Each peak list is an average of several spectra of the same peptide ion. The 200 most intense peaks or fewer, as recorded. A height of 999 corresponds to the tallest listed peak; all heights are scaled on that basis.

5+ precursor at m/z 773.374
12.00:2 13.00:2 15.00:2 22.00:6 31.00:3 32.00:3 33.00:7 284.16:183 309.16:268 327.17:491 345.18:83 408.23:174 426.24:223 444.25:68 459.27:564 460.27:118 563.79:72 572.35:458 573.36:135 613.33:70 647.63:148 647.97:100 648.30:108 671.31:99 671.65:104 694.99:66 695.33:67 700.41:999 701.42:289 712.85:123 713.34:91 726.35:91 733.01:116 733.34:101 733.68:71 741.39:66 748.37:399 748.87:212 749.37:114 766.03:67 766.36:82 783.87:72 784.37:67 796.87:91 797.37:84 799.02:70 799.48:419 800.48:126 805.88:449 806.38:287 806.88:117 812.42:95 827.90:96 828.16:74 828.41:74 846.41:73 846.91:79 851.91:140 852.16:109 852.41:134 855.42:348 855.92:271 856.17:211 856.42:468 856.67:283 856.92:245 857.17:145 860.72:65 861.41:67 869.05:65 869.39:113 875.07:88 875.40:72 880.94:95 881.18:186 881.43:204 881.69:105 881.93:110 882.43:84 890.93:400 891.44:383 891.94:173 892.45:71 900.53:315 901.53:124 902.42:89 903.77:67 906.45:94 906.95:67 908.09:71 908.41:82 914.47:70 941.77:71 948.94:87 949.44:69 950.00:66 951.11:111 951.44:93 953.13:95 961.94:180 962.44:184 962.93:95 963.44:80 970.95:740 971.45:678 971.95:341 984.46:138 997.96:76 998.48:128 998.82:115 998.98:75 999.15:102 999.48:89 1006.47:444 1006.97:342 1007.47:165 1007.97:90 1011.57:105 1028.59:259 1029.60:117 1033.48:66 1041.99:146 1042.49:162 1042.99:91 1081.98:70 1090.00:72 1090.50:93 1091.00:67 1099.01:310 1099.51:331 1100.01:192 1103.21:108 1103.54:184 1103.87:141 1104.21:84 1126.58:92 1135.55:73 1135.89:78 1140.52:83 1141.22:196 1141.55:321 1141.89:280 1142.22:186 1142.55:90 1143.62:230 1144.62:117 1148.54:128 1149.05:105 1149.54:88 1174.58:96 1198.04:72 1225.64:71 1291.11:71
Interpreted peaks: y6 at 700.41 | y4 at 459.27 | y5 at 572.35 | y7 at 799.48 | y8 at 900.53 | y6 iso1 at 701.42 | y9 at 1028.59 | y10 at 1143.62 | y5 iso1 at 573.36 | y7 iso1 at 800.48 | y8 iso1 at 901.53 | y4 iso1 at 460.27 | y10 iso1 at 1144.62 | y9 iso1 at 1029.60 | y9-NH3 at 1011.57 | b33+++ iso1 at 1135.89 | b33+++ at 1135.55
Sequences that fit:
1. PTTVN[Deamidated]GGTVH[Phospho]FKGEVVNAAC[Carbamidomethyl]AVDAGSVDQTVQLGQVR, probability 45%
2. PTTVNGGTVH[Phospho]FKGEVVN[Deamidated]AAC[Carbamidomethyl]AVDAGSVDQTVQLGQVR, probability 15%
The site of the modification is ambiguous.

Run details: Biological source: Escherichia coli. For these spectra the fragmentation method was HCD.